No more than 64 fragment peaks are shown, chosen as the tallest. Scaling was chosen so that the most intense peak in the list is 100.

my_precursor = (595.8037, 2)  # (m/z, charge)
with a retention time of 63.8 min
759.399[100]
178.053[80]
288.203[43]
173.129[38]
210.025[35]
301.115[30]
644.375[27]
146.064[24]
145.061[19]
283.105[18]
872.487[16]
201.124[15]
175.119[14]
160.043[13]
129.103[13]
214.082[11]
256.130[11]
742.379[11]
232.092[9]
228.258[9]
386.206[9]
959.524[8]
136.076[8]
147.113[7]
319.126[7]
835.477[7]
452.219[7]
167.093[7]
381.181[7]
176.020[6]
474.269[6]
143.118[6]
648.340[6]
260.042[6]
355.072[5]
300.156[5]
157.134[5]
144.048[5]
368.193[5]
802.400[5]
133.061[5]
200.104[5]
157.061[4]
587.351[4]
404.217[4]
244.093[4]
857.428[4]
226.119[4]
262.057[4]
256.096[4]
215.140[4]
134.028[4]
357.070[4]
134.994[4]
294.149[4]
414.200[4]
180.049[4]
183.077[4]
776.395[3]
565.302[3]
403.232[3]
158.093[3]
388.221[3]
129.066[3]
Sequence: SGSSIN(deam)GLADLR (confidence 0.99)
Modified residues: deamidation on N6
Formula: C48H83N15O20
Precursor error: -0.9 ppm
Intensity explained: 51%
Precursor neutral mass: 1189.593 Da
Residues the ladder does not order: S1-G2
Peak assignments: y7 (759.399), y2 (288.203), internal SI-CO (173.129), b4-H2O (301.115), y6 (644.375), b2 (145.061), y8 (872.487), internal SI (201.124), y1 (175.119), b3-H2O (214.082), y7-NH3 (742.379), b3 (232.092), y3-NH3 (386.206), y9 (959.524), b4 (319.126), y4 (474.269), internal LAD (300.156), y5 (587.351), b5-H2O (414.200), y3 (403.232), y1-NH3 (158.093)

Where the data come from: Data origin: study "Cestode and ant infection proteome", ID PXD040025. Derived from Temnothorax nylanderi. enzyme=trypsin. Mass spectrometer: Q Exactive HF. Fragmentation method: HCD.